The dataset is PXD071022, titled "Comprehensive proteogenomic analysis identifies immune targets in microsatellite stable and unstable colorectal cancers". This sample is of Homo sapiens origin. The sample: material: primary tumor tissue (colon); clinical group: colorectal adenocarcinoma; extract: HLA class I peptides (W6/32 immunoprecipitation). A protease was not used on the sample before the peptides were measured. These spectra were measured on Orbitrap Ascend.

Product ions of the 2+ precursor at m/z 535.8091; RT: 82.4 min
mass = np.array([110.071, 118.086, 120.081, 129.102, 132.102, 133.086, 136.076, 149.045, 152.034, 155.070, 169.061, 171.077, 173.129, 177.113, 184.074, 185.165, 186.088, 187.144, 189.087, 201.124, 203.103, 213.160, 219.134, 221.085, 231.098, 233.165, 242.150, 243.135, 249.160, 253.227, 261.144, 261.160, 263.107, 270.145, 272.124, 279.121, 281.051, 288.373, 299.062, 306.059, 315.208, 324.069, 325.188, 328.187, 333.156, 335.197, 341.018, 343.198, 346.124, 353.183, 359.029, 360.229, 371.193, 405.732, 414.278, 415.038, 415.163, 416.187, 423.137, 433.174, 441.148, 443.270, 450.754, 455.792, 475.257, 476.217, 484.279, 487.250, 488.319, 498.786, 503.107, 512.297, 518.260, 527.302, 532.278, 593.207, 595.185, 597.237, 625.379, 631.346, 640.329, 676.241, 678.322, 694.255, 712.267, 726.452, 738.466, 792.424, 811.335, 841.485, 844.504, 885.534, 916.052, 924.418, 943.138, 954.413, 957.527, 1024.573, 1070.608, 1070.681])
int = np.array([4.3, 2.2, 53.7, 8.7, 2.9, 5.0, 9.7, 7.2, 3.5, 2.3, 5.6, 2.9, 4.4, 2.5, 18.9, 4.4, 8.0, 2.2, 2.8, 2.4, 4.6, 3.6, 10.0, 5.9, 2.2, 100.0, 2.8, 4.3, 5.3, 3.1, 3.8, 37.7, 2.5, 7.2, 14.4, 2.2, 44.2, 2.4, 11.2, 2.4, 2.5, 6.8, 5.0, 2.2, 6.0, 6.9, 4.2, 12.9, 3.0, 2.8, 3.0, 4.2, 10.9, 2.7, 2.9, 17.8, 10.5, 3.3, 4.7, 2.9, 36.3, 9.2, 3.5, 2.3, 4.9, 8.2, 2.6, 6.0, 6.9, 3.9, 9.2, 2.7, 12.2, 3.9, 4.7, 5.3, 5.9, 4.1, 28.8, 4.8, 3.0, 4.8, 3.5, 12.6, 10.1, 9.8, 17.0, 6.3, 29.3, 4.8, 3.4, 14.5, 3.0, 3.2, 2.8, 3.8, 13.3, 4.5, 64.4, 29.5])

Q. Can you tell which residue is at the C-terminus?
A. Leucine or isoleucine, symbol L/I.

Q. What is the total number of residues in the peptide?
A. Residue count: 9.

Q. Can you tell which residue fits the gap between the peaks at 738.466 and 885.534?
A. The gap comes to 147.068. The residue that fits is phenylalanine (F), residue mass 147.068.

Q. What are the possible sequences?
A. GQFLHSLRL (high)

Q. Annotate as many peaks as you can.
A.
* 110.071 = imm(H)
* 120.081 = imm(F)
* 132.102 = y(1)
* 169.061 = b(2)-NH3
* 186.088 = b(2)
* 333.156 = b(3)
* 443.270 = y(7)^2
* 488.319 = y(4)
* 498.786 = y(8)-NH3^2
* 527.302 = parent-NH3^2
* 625.379 = y(5)
* 738.466 = y(6)
* 885.534 = y(7)
* 1070.608 = parent